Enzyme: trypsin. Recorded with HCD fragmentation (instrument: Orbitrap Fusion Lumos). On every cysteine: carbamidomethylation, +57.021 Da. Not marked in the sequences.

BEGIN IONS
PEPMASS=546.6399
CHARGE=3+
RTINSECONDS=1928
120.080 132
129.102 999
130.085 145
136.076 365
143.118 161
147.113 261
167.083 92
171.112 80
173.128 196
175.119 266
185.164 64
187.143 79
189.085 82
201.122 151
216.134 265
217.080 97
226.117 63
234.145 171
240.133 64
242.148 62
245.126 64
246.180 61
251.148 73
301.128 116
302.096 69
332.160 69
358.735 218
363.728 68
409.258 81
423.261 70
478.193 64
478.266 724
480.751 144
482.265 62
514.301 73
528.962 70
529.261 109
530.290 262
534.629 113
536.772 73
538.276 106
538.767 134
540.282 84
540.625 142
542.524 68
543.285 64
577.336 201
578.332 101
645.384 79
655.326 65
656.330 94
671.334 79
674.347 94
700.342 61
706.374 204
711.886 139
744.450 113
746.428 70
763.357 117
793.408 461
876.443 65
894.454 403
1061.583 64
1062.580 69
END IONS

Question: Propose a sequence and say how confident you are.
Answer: SKSKITVTSEVPFSK
Est. probability: 0.99

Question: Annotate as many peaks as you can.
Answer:
147.113 → y1
234.145 → y2
478.266 → y4
577.336 → y5
706.374 → y6
793.408 → y7
894.454 → y8
711.886 → y13++
216.134 → b2
645.384 → b6
744.450 → b7
423.261 → b8++
1061.583 → b10
129.102 → y1-H2O
130.085 → y1-NH3
876.443 → y8-H2O
363.728 → b7-H2O++
332.160 → internal PFS
120.080 → Imm-F
1062.580 → b10 isotope